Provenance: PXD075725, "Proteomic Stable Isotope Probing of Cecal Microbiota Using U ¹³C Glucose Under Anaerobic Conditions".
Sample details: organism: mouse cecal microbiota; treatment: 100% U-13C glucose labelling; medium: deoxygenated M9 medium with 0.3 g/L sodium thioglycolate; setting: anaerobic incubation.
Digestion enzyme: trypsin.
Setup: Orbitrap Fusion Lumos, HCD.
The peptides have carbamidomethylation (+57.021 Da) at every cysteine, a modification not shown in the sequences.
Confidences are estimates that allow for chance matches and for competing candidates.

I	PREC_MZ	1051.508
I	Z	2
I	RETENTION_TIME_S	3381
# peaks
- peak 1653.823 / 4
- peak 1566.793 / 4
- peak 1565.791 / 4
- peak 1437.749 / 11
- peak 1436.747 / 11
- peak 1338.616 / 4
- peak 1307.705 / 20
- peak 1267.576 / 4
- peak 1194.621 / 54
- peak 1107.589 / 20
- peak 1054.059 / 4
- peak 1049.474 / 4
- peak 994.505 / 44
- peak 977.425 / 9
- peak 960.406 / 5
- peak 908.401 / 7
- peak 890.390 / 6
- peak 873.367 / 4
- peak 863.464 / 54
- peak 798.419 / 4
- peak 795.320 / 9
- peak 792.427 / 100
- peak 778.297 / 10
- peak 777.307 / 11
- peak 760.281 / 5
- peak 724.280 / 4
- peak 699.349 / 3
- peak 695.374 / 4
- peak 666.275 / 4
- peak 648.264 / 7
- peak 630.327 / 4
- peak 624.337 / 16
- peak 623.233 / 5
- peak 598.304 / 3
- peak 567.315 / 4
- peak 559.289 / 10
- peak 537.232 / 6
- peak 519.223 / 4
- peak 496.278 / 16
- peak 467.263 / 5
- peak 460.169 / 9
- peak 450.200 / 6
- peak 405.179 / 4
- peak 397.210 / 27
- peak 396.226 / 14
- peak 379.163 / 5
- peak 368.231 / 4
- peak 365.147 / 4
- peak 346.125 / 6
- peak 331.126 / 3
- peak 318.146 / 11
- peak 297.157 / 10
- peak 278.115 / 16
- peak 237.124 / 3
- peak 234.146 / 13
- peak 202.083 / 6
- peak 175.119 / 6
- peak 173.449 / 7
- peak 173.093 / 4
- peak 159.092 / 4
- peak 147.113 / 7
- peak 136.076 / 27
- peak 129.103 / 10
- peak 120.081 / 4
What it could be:
#1 ATYNSEEISLMAPAGAVYSK, probability 99%
PTMs: none
Elemental formula: C92H144N22O32S
Backbone bonds with an ion: 17 of 19
Precursor neutral mass: 2101.001 Da
Interpreted peaks: 147.113 is y1+, 234.146 is y2+, 397.210 is y3+, 496.278 is y4+, 567.315 is y5+, 624.337 is y6+, 695.374 is y7+, 792.427 is y8+, 863.464 is y9+, 994.505 is y10+, 1107.589 is y11+, 1194.621 is y12+, 1307.705 is y13+, 1436.747 is y14+, 1565.791 is y15+, 173.093 is b2+, 450.200 is b4+, 537.232 is b5+, 666.275 is b6+, 795.320 is b7+, 908.401 is b8+, 129.103 is y1-H2O+, 318.146 is b3-H2O+, 519.223 is b5-H2O+, 648.264 is b6-H2O+, 777.307 is b7-H2O+, 778.297 is b7-NH3+, 890.390 is b8-H2O+, 977.425 is b9-H2O+, 202.083 is internal NS, 278.115 is internal YN, 297.157 is internal APAG, 331.126 is internal NSE, 346.125 is internal SEE, 365.147 is internal YNS, 379.163 is internal TYN, 396.226 is internal PAGAV, 460.169 is internal NSEE, 559.289 is internal PAGAVY, 136.076 is Imm-Y, 1437.749 is y14+ M+1, 1566.793 is y15+ M+1